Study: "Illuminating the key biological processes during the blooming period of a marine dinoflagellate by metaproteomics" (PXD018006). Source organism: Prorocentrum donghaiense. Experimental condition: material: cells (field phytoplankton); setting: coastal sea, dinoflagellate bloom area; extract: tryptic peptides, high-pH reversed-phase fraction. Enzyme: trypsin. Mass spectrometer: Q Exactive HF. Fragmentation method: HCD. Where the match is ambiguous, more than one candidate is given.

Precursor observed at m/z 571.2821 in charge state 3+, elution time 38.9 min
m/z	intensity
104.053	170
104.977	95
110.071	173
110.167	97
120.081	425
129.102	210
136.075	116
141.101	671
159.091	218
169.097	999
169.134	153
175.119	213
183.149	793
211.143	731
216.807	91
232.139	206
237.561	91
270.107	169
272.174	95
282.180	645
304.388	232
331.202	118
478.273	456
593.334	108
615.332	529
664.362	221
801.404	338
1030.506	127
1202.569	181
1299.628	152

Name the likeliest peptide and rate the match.
APLMPGDTQWHFVGR
Assignment confidence: 99%
Close rivals: none

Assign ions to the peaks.
104.053: immonium M, 110.071: immonium H, 120.081: immonium F, 141.101: a2, 159.091: immonium W, 169.097: b2, 175.119: y1, 183.149: int PL-CO, 211.143: int PL, 232.139: y2, 270.107: int PGD, 282.180: b3, 331.202: y3, 478.273: y4, 615.332: y5, 801.404: y6, 1030.506: y8, 1202.569: y10, 1299.628: y11